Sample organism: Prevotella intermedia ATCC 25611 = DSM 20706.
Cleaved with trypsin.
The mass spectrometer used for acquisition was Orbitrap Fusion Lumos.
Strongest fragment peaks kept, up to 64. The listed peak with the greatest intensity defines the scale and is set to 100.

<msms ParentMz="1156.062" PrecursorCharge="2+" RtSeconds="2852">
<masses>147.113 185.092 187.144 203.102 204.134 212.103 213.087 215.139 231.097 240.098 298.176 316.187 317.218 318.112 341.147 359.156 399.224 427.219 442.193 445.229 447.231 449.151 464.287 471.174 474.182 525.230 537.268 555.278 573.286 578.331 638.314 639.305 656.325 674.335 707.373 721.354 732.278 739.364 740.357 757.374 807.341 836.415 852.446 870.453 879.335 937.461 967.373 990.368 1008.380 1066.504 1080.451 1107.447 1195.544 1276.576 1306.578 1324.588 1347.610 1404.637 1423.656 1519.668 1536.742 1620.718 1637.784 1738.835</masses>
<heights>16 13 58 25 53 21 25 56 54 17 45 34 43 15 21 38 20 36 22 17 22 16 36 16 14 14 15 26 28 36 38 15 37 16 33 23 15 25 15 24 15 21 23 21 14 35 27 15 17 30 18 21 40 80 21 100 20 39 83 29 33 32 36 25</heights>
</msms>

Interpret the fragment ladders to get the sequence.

The precursor appears at m/z 1156.062 with charge 2+; its neutral mass is 2310.109 Da.

y-ion ladder, read starting at the C-terminus, from H2O plus a proton (19.018):
y1 147.113: +128.095 = K
y2 204.134: +57.021 = G
y3 317.218: +113.084 = L/I
y4 464.287: +147.069 = F
y5 578.331: +114.044 = N
y6 707.373: +129.042 = E
y7 836.415: +129.042 = E
y8 937.461: +101.046 = T
y9 1066.504: +129.043 = E
y10 1195.544: +129.040 = E
y11 1324.588: +129.044 = E
y12 1423.656: +99.068 = V
y13 1536.742: +113.086 = L/I
y14 1637.784: +101.042 = T
y15 1738.835: +101.051 = T
Last y -> MH+ (whole peptide): 572.28 = residues not identified by this step

Here is the b series, read from the N-terminus and starting from a proton (1.007):
b2 215.139: +214.132 = maybe L/I + T; order not shown
b3 316.187: +101.048 = T
b4 445.229: +129.042 = E
b5 573.286: +128.057 = Q
b6 674.335: +101.049 = T

What the steps support is [214.132]TEQTTLVEEETEENFLGK; they leave the rest open. I and L are not distinguished.

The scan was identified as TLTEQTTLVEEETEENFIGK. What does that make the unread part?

214.132 = TL (calculated 214.132)
Peptide mass: 2310.111 Da (calculated).

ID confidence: 0.99
Fragment ions:
147.113,y1
185.092,internal TT-H2O
187.144,a2
203.102,internal TT
204.134,y2
213.087,internal TE-H2O
215.139,b2
231.097,internal TE
298.176,b3-H2O
316.187,b3
317.218,y3
341.147,internal TEQ-H2O
359.156,internal TEQ
427.219,b4-H2O
445.229,b4
464.287,y4
474.182,internal TEEN
555.278,b5-H2O
573.286,b5
578.331,y5
656.325,b6-H2O
674.335,b6
707.373,y6
757.374,b7-H2O
836.415,y7
870.453,b8-H2O
937.461,y8
1066.504,y9
1195.544,y10
1306.578,y11-H2O
1324.588,y11
1423.656,y12
1536.742,y13
1637.784,y14
1738.835,y15